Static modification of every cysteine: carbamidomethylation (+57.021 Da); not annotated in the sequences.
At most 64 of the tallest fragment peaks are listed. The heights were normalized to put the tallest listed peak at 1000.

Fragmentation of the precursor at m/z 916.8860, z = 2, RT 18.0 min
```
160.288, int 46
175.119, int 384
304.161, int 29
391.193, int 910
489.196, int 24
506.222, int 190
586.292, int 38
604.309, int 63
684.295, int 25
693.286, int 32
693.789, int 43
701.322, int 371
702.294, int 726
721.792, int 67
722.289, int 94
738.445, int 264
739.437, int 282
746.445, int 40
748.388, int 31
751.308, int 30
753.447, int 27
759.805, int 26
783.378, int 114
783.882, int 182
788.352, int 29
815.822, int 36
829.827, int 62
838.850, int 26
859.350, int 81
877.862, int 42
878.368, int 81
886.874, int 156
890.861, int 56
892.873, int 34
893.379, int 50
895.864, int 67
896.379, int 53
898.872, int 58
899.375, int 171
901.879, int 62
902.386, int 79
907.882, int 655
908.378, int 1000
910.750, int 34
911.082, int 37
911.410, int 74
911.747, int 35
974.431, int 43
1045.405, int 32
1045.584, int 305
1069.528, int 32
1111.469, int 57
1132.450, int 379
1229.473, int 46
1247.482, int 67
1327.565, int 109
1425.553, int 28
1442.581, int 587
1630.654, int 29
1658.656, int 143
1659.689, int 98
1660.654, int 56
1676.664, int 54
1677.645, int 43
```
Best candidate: VSQDRDSEGHSEDSER (very high, 99%)
Modifications: none; Calculated mass: 1831.7569 Da; Explained intensity: 71%; Bond coverage: 11 of 15; Protein: Filaggrin (FLG, P20930); Observed mass: 1831.757 Da; Order taken from the database: V1-Q3, E8-G9, S11-E12
Assignments:
```
160.288, int 46 none
175.119, int 384 y1
304.161, int 29 y2
391.193, int 910 y3
489.196, int 24 y4-NH3
506.222, int 190 y4
586.292, int 38 b5
604.309, int 63 none
684.295, int 25 b6-NH3
693.286, int 32 y12-H2O^2
693.789, int 43 y12-NH3^2
701.322, int 371 b6
702.294, int 726 y12^2
721.792, int 67 b13^2
722.289, int 94 y6
738.445, int 264 none
739.437, int 282 none
746.445, int 40 none
748.388, int 31 none
751.308, int 30 none
753.447, int 27 none
759.805, int 26 y13^2
783.378, int 114 none
783.882, int 182 none
788.352, int 29 b7
815.822, int 36 none
829.827, int 62 b15^2
838.850, int 26 none
859.350, int 81 y7
877.862, int 42 none
878.368, int 81 none
886.874, int 156 none
890.861, int 56 none
892.873, int 34 none
893.379, int 50 none
895.864, int 67 none
896.379, int 53 none
898.872, int 58 none
899.375, int 171 b8-H2O
901.879, int 62 none
902.386, int 79 none
907.882, int 655 parent-H2O^2
908.378, int 1000 parent-NH3^2
910.750, int 34 none
911.082, int 37 none
911.410, int 74 none
911.747, int 35 none
974.431, int 43 b9
1045.405, int 32 y9
1045.584, int 305 none
1069.528, int 32 none
1111.469, int 57 b10
1132.450, int 379 y10
1229.473, int 46 y11-H2O
1247.482, int 67 y11
1327.565, int 109 b12
1425.553, int 28 b13-NH3
1442.581, int 587 b13
1630.654, int 29 a15
1658.656, int 143 b15
1659.689, int 98 none
1660.654, int 56 none
1676.664, int 54 none
1677.645, int 43 none
```

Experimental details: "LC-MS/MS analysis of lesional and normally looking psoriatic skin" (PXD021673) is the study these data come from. The specimen is from Homo sapiens. Recorded for this sample: material: healthy skin; clinical group: healthy volunteer. Digestion enzyme: trypsin. Instrument used: Q Exactive. Fragmentation used: HCD.